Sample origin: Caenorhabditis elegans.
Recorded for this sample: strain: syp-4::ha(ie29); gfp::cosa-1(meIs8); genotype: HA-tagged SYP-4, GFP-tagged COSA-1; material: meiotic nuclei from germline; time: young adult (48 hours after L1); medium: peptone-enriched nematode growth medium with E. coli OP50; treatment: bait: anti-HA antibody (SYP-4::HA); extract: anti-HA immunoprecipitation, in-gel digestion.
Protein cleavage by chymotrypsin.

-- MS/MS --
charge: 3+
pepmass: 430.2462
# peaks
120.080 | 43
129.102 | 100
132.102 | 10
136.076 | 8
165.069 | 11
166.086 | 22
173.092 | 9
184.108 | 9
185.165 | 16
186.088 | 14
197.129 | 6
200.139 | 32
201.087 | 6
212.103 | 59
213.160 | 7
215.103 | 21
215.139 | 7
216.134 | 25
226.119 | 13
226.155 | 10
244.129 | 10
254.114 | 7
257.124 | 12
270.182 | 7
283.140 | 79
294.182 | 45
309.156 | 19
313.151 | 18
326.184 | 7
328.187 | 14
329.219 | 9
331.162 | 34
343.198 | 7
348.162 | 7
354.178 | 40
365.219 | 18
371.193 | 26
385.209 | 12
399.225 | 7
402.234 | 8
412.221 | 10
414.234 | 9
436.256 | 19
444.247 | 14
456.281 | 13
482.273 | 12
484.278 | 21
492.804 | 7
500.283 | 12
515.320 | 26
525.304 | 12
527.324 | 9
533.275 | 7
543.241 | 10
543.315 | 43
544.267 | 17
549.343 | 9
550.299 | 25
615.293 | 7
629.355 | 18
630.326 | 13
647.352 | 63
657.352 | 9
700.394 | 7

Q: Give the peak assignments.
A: y1 = 166.086, y2 = 294.182, y3 = 365.219, y4 = 436.256, y5 = 550.299, y6 = 647.352, b2 = 216.134, b3 = 331.162, b5 = 543.315, y5-NH3 = 533.275, y6-NH3 = 630.326, b3-H2O = 313.151, b4-H2O = 412.221, b5-H2O = 525.304, a5 = 515.320, int. NAA = 257.124, int. PNA = 283.140, int. DVL = 328.187, int. KDV = 343.198, int. PNAA = 354.178, int. KDVL = 456.281, int. PNAAK = 482.273, imm. F = 120.080

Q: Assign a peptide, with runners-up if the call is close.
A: SKDVLVPNAAKF 99%